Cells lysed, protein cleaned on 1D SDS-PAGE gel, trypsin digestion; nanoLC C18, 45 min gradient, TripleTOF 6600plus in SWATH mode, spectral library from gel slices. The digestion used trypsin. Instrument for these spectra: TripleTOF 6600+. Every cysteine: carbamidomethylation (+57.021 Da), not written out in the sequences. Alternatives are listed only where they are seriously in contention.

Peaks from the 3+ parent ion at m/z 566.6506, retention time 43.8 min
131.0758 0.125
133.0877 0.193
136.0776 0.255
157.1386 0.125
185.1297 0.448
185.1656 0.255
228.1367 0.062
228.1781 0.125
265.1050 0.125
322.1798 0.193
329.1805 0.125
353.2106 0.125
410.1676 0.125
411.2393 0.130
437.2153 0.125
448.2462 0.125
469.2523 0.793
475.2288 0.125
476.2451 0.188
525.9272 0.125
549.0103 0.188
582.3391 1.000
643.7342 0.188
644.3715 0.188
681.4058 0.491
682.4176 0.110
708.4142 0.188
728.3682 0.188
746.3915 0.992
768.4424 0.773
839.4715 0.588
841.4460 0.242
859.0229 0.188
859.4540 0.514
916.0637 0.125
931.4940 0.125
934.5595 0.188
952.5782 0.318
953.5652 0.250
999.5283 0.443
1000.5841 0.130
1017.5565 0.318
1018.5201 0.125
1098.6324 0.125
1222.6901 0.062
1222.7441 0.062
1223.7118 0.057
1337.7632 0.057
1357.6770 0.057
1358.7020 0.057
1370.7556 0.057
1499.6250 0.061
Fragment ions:
| m/z | ion |
|---|---|
| 469.2523 | y3 +FFR |
| 582.3391 | y4 +L |
| 681.4058 | y5 +V |
| 768.4424 | y6 +S |
| 839.4715 | y7 +A |
| 952.5782 | y8 +L |
| 1222.6901 | y12 |
| 329.1805 | b4 |
| 476.2451 | b5 +F |
| 746.3915 | b9 |
| 859.4540 | b10 +L |
| 1017.5565 | b12 +AS |
| 411.2393 | y7-H2O²⁺ |
| 934.5595 | y8-H2O |
| 728.3682 | b9-H2O |
| 841.4460 | b10-H2O |
| 999.5283 | b12-H2O |
| 185.1297 | int LA |
Sequence: TGLGFGGGVLASVLFFR
ID confidence: 99%
Precursor mass error: -0.1 ppm
Backbone bonds with an ion: 8 of 16
Observed mass: 1696.930 Da